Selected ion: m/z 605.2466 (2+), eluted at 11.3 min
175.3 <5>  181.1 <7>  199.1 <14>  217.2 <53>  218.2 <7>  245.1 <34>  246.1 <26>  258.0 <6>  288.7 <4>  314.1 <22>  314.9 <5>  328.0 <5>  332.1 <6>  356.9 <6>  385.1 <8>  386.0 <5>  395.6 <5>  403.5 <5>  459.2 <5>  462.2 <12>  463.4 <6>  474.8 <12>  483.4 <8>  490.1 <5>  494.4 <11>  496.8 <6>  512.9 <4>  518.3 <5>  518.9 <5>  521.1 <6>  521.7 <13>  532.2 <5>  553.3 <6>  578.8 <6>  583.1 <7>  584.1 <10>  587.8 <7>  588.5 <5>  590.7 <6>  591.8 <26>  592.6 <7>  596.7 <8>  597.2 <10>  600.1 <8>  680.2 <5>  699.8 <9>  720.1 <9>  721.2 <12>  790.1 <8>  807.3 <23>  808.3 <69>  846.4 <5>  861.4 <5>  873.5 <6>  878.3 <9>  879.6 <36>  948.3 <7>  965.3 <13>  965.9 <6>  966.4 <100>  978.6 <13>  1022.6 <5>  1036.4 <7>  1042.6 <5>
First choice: DESASEESEAR (very strong, 99%)
Theoretical neutral mass: 1208.4793 Da | Share of listed intensity explained: 30% | Bond coverage: 6 of 10 | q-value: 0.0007 | From protein: Vasodilator-stimulated phosphoprotein (Vasp, P70460) | Residues: 283-293 | Protein's organism: Mus musculus | Measured neutral mass: 1208.479 Da | Order taken from the database: D1-E2, S8-E9, A10-R11
Assigned peaks:
| m/z | ion |
|---|---|
| 246.1 | y2 |
| 462.2 | y4 |
| 807.3 | y7 |
| 878.3 | y8 |
| 965.3 | y9 |
| 483.4 | y9 2+ |
| 245.1 | b2 |
| 332.1 | b3 |
| 490.1 | b5 |
| 948.3 | y9-NH3 |
| 314.1 | b3-H2O |
| 385.1 | b4-H2O |
| 217.2 | a2 |
| 720.1 | y6 or a7 |

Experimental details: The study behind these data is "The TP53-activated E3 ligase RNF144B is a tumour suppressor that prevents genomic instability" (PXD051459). Species of origin: Mus musculus. The study asks which proteins the TP53 target E3 ubiquitin ligase RNF144B controls during suppression of transformation. Oncogene-expressing (E1A and HRas G12V) mouse embryonic fibroblasts carrying a control shRNA against Renilla luciferase or an shRNA against Rnf144b were compared by label-free steady-state proteomics in three biological replicates each. Sample details: material: oncogene-expressing (E1A, HRas G12V) mouse embryonic fibroblasts; genotype: Rnf144b knockdown (shRNA); medium: DMEM with 10% FBS. Enzymatic digestion was performed using trypsin. Spectra from Orbitrap Eclipse, fragmentation method HCD. The fragment scans are low resolution (about ±0.5 m/z).